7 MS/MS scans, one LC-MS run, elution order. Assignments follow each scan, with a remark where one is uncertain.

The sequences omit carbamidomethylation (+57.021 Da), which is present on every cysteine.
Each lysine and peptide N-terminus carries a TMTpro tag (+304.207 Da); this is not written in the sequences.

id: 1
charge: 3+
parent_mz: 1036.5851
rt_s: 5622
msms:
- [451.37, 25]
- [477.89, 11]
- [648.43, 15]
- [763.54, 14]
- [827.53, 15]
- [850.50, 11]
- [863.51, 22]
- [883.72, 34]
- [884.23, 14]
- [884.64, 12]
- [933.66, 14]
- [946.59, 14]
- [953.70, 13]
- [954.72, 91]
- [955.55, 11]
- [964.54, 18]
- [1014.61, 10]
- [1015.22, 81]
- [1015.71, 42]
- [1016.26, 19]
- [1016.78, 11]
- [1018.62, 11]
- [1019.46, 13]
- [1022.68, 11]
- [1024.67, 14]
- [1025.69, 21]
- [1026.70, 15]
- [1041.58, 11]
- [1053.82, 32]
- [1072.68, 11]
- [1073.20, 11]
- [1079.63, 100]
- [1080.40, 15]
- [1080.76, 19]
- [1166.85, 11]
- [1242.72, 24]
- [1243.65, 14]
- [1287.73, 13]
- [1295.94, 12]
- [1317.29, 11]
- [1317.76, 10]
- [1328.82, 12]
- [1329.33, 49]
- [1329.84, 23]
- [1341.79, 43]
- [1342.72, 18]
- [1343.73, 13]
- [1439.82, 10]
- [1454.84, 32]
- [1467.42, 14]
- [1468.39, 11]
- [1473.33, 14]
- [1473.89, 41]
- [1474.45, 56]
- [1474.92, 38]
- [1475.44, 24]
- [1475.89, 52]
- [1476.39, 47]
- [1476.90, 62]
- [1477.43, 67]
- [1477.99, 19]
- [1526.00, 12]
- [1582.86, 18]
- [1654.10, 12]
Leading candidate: TQGGSQTN[Deamidated]YVLQTEELVAKK (0.99)
Chemical formula: C118[13C]21H230N28[15N]6O44
Calculated monoisotopic mass: 3106.7332 Da
Precursor mass error: +0.1 ppm
Intensity explained: 49%
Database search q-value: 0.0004
Annotated peaks: 451.37 y1 | 883.72 y2 | 954.72 y3 | 477.89 y3++ | 1053.82 y4 | 1166.85 y5 | 1295.94 y6 | 1526.00 y8 | 763.54 y8++ | 1654.10 y9 | 884.23 y10++ | 933.66 y11++ | 1015.22 y12++ | 1072.68 y13++ | 1287.73 y18++ | 648.43 b4 | 863.51 b6 | 964.54 b7 | 1079.63 b8 | 1242.72 b9 | 1341.79 b10 | 1454.84 b11 | 1582.86 b12 | 1329.33 b19++ | 946.59 b7-H2O | 955.55 y3 iso1 | 1243.65 b9 iso1 | 1342.72 b10 iso1

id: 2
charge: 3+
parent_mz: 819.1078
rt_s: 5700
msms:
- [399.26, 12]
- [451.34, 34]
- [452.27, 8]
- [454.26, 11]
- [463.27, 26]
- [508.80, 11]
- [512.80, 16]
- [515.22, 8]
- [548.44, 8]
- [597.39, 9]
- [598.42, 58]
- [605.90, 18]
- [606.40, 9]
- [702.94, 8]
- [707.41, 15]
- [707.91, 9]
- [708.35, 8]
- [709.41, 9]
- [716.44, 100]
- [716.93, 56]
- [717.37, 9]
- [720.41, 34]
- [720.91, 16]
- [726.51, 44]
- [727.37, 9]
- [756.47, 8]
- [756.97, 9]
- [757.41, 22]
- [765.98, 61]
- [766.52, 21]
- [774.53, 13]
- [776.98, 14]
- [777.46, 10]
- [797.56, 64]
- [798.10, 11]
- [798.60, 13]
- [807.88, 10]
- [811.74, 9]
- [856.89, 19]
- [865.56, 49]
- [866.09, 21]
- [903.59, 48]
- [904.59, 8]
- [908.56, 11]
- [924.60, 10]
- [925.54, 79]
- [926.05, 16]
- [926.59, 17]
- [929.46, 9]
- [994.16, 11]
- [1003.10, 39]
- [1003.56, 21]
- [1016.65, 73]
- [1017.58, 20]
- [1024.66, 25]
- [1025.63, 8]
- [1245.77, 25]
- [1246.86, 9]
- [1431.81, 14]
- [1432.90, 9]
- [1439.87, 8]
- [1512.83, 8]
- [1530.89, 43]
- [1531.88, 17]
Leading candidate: LDLQEINN[Deamidated]WVQAQM[Oxidation]K (0.55); LDLQEIN[Deamidated]NWVQAQM[Oxidation]K (0.40)
The peaks do not settle the modification site.
Annotated peaks for the first candidate: 451.34 y1 | 598.42 y2 | 726.51 y3 | 797.56 y4 | 399.26 y4++ | 925.54 y5 | 1024.66 y6 | 605.90 y7++ | 1439.87 y9 | 720.41 y9++ | 776.98 y10++ | 774.53 b4 | 903.59 b5 | 1016.65 b6 | 1245.77 b8 | 1431.81 b9 | 716.44 b9++ | 1530.89 b10 | 765.98 b10++ | 865.56 b12++ | 929.46 b13++ | 1003.10 b14++ | 709.41 y3-NH3 | 908.56 y5-NH3 | 707.41 b9-H2O++ | 1512.83 b10-H2O | 756.97 b10-H2O++ | 994.16 b14-H2O++ | 452.27 y1 iso1 | 727.37 y3 iso1 | 904.59 b5 iso1 | 1017.58 b6 iso1 | 1025.63 y6 iso1 | 1246.86 b8 iso1 | 1432.90 b9 iso1 | 1531.88 b10 iso1

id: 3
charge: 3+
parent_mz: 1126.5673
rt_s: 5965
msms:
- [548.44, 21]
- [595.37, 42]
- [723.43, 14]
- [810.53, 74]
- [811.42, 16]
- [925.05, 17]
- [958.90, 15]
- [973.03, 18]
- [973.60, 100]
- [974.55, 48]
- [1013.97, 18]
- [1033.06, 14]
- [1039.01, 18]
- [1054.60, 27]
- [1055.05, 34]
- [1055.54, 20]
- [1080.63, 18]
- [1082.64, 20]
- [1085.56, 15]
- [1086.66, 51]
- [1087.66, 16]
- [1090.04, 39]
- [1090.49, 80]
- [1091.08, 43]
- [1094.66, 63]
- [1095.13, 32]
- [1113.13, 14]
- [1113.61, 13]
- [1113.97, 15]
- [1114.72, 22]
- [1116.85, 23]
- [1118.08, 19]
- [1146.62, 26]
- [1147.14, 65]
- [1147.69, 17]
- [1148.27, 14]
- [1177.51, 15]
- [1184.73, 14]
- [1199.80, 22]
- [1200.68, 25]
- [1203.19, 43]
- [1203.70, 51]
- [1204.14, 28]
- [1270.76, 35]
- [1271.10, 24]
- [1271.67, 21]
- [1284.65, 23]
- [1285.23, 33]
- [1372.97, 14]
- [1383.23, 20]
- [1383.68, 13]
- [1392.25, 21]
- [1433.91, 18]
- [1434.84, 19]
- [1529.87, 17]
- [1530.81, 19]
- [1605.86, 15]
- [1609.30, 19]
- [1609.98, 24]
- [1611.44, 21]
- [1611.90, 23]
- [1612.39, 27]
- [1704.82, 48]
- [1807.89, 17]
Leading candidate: GSTYSVSVVETDYDHYALLYSQGSK (0.99)
Chemical formula: C139[13C]14H231N31[15N]4O50
Calculated monoisotopic mass: 3376.6960 Da
Precursor mass error: -4.7 ppm
Intensity explained: 47%
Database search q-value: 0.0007
Specificity: one end was not made by the enzyme
Annotated peaks: 595.37 y3 | 723.43 y4 | 810.53 y5 | 973.60 y6 | 1086.66 y7 | 1199.80 y8 | 1270.76 y9 | 1433.91 y10 | 925.05 y13++ | 1033.06 y15++ | 1085.56 b8 | 1184.73 b9 | 1529.87 b12 | 1807.89 b14 | 973.03 b15++ | 1054.60 b16++ | 1090.49 b17++ | 1146.62 b18++ | 1203.19 b19++ | 1284.65 b20++ | 1392.25 b22++ | 1383.23 b22-H2O++ | 811.42 y5 iso1 | 974.55 y6 iso1 | 1087.66 y7 iso1 | 1434.84 y10 iso1 | 1530.81 b12 iso1

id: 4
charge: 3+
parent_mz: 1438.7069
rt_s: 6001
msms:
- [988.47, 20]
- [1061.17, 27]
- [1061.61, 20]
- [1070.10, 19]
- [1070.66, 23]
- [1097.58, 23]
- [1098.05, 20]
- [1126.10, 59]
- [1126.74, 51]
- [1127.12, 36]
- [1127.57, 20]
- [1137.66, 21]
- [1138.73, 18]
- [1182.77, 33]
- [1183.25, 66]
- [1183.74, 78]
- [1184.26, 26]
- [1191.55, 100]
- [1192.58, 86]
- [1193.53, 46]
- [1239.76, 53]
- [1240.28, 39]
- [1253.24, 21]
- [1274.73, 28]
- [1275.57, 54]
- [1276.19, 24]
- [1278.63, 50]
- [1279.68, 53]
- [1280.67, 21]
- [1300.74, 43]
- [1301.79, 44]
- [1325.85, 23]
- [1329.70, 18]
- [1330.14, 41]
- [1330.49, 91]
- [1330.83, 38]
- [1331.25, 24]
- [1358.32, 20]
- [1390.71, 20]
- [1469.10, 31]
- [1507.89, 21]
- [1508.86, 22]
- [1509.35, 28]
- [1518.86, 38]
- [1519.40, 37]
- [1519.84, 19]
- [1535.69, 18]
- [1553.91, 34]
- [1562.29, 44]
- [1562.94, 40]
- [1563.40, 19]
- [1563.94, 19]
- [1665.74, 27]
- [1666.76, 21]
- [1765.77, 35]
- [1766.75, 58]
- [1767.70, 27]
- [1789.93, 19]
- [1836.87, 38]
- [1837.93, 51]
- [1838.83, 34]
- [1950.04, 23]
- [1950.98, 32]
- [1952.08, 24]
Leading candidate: ADDKVYPGQQ[Deamidated]YTYLLLATEEQSPGEGDSNCVTR (0.45); ADDKVYPGQ[Deamidated]QYTYLLLATEEQSPGEGDSNCVTR (0.40)
The peaks do not settle the modification site.
Annotated peaks for the first candidate: 1191.55 y11 | 1278.63 y12 | 1535.69 y14 | 1765.77 y16 | 1836.87 y17 | 1950.04 y18 | 1507.89 y27++ | 1137.66 b5 | 1300.74 b6 | 988.47 b12++ | 1070.10 b13++ | 1126.74 b14++ | 1183.25 b15++ | 1239.76 b16++ | 1325.85 b18++ | 1390.71 b19++ | 1518.86 b21++ | 1562.29 b22++ | 1789.93 b27++ | 1275.57 b17++ or y31+++ | 1138.73 b5 iso1 | 1192.58 y11 iso1 | 1837.93 y17 iso1 | 1950.98 y18 iso1

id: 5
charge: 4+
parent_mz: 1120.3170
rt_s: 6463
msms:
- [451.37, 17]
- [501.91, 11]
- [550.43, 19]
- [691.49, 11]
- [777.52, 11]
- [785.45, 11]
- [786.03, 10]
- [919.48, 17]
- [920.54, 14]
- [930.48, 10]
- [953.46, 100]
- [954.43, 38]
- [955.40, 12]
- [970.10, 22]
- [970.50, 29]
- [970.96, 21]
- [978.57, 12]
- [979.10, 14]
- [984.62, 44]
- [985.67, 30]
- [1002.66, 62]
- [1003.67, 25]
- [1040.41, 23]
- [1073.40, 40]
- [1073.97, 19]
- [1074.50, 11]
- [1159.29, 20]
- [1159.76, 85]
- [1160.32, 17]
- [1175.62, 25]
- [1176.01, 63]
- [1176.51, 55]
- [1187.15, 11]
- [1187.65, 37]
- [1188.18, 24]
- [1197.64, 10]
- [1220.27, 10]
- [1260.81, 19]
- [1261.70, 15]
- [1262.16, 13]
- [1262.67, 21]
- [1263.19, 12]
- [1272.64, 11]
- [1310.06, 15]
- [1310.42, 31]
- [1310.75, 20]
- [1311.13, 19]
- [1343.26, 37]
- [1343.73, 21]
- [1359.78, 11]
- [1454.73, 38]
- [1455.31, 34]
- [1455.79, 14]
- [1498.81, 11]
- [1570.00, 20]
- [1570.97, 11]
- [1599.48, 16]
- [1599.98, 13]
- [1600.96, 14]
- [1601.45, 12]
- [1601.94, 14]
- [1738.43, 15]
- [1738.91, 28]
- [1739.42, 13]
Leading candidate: CCAAADPHECYAKVFDEFQPLVEEPQNLVK isolated at M+1 (0.90)
Chemical formula: C180[13C]21H309N43[15N]6O59S3
Calculated monoisotopic mass: 4476.2374 Da
Intensity explained: 50%
Annotated peaks: 451.37 y1 | 550.43 y2 | 777.52 y4 | 1002.66 y6 | 501.91 y6++ | 1260.81 y8 | 1359.78 y9 | 1570.00 y11 | 1176.01 y24+++ | 953.46 b6 | 1187.65 b8 | 1454.73 b19++ | 1040.41 b21+++ | 1073.40 b22+++ | 1738.43 b24++ | 1272.64 b27+++ | 1310.42 b28+++ | 1343.26 b29+++ | 984.62 y6-H2O | 1159.29 y17-H2O++ or b24+++ | 954.43 b6 iso1 | 985.67 y6-H2O iso1 | 1003.67 y6 iso1 | 1261.70 y8 iso1 | 1570.97 y11 iso1

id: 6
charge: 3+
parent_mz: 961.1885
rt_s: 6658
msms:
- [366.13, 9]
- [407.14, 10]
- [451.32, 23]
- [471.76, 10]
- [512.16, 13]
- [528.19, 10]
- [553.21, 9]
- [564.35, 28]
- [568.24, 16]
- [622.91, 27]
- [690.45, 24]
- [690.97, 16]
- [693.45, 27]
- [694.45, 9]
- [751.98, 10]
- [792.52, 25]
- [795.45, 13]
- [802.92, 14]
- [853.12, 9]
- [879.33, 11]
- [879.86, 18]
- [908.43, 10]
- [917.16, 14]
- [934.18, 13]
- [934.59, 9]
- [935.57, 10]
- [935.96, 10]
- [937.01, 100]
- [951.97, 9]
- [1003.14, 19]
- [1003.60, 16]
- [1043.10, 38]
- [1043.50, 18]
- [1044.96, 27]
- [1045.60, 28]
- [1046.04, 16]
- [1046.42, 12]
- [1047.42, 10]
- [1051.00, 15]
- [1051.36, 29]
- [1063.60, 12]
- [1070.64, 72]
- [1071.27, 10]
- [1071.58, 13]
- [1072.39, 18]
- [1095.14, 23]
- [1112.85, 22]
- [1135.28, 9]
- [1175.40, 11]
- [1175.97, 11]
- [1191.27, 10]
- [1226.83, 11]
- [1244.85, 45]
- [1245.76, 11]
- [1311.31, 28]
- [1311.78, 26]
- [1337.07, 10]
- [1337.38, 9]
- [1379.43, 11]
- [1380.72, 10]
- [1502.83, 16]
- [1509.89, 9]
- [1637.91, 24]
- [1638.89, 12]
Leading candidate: VFDEFQPLVEEPQNLVKQN (0.90)
Chemical formula: C119[13C]14H207N27[15N]4O39
Calculated monoisotopic mass: 2880.5519 Da
Precursor mass error: -2.8 ppm
Intensity explained: 34%
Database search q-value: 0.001
Specificity: one end was not made by the enzyme
Annotated peaks: 693.45 y3 | 792.52 y4 | 1244.85 y8 | 622.91 y8++ | 1502.83 y10 | 751.98 y10++ | 795.45 b4 | 1070.64 b6 | 690.45 b9++ | 1637.91 b11 | 1045.60 b15++ | 1095.14 b16++ | 1311.31 b17++ | 694.45 y3 iso1 | 1245.76 y8 iso1 | 1638.89 b11 iso1

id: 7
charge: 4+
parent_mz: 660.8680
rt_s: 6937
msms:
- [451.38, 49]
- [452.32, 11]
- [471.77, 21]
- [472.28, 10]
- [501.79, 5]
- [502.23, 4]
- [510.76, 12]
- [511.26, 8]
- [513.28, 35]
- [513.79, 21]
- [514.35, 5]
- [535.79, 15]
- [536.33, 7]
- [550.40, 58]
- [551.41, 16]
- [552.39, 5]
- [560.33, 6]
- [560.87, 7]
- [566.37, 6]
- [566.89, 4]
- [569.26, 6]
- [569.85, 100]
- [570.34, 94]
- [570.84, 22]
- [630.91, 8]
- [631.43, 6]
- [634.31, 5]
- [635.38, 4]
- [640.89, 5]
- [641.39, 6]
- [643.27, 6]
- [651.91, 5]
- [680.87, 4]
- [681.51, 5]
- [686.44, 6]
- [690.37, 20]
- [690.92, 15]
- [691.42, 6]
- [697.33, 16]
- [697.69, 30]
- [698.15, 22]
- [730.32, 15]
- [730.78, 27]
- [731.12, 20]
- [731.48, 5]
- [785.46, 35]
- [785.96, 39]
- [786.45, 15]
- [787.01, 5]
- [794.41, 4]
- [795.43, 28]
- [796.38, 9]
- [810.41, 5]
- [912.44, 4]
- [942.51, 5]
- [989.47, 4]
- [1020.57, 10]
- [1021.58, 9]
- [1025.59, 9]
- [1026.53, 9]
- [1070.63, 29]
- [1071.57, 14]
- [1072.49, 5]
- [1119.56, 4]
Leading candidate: VFDEFQPLVEEPQNLVK isolated at M+1 (0.65); VFDEFQPLVEEPQN[Deamidated]LVK (0.10); VFDEFQPLVEEPQ[Deamidated]NLVK (0.05)
Annotated peaks for the first candidate: 451.38 y1 | 550.40 y2 | 566.37 y7++ | 630.91 y8++ | 785.96 y11++ | 795.43 b4 | 942.51 b5 | 1070.63 b6 | 640.89 b8++ | 690.37 b9++ | 452.32 y1 iso1 | 796.38 b4 iso1 | 1071.57 b6 iso1

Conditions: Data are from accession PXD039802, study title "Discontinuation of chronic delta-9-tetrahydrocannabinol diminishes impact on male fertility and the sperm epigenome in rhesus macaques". Source organism: Macaca mulatta. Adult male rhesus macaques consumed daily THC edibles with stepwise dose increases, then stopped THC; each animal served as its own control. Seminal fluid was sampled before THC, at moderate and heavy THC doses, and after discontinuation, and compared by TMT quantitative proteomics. Sample conditions: run type: fraction series; material: seminal fluid; mixed conditions: pre-THC, moderate THC, heavy THC and post-discontinuation samples plus pooled reference. Proteins were subjected to digestion with trypsin. Data acquired on Orbitrap Fusion. Low-resolution MS/MS; allow 0.5 m/z on fragment masses.